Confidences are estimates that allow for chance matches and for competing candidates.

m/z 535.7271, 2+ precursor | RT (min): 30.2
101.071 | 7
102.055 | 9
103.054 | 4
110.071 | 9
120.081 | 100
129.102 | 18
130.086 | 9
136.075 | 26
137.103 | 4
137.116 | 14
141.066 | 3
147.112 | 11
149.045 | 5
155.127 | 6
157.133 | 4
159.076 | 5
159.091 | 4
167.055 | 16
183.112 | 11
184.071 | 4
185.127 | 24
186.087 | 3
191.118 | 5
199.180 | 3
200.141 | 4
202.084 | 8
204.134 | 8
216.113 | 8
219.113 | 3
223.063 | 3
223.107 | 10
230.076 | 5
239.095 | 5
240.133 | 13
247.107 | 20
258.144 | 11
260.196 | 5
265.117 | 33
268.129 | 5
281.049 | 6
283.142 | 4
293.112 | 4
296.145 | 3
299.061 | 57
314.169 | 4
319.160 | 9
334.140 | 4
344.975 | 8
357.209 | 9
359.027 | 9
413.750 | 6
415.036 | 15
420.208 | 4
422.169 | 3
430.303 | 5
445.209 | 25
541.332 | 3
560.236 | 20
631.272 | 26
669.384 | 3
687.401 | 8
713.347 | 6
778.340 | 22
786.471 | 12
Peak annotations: 185.127 (y1), 314.169 (y2), 445.209 (y3), 560.236 (y4), 631.272 (y5), 778.340 (y6), 293.112 (b2), 422.169 (b3-H2O), 102.055 (a1), 265.117 (a2), 191.118 (int. FA-CO), 219.113 (int. FA), 334.140 (int. FAD), 120.081 (immonium F), 136.075 (immonium Y)
Assignment: EYFADMER[Label:13C(6)15N(4)], 99%
Monoisotopic mass: 1069.4414 Da | From protein: DNA topoisomerase 2-beta (TOP2B, Q02880) | Organism: Homo sapiens | Precursor neutral mass: 1069.440 Da | Residues whose order the peaks leave open: E1-Y2

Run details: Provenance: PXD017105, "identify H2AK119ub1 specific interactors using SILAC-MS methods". The sample comes from Homo sapiens. Recorded for this sample: strain: HEK293T; material: nuclear extract pull-down; extract: mononucleosome pull-down, in-gel digest; bait: H2AK119ub1 mononucleosome and unmodified H2A mononucleosome mixed. enzyme=trypsin. MS instrument: Q Exactive | fragmentation: HCD.